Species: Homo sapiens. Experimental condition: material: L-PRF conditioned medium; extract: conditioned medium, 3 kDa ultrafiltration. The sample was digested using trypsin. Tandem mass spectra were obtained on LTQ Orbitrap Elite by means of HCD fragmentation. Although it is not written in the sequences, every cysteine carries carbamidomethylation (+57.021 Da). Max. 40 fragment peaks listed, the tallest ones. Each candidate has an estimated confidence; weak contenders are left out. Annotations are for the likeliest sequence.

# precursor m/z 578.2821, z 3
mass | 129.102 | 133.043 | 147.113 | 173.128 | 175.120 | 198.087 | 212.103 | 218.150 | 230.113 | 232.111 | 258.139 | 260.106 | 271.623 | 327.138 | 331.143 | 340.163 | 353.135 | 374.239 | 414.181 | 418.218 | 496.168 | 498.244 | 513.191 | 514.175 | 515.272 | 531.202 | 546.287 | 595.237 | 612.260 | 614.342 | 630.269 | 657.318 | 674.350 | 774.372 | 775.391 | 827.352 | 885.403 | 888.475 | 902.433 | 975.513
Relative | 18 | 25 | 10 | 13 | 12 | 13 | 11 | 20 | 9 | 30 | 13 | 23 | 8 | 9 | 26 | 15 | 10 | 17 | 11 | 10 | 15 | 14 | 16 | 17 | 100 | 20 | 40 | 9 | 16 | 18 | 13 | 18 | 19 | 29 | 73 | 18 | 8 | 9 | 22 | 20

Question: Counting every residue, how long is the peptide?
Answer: 17 residues in total.

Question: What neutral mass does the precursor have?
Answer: 1731.824 Da, from (m/z − 1.00728) × 3.

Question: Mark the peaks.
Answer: y8 at 775.39, y6 at 546.29, y15(2+) at 774.37, b5 at 531.20, y10 at 975.51, y2 at 218.15, y7 at 674.35, y1-H2O at 129.10, b8-H2O at 827.35, y7-NH3 at 657.32, y4 at 374.24, b5-NH3 at 514.18, b5-H2O at 513.19, b6-H2O at 612.26, b6 at 630.27, int TQ-H2O at 212.10, y1 at 147.11, y9 at 888.48, int TQ at 230.11

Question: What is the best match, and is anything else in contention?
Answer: {"QGEDTVQSLTQGDGVAK": 0.99}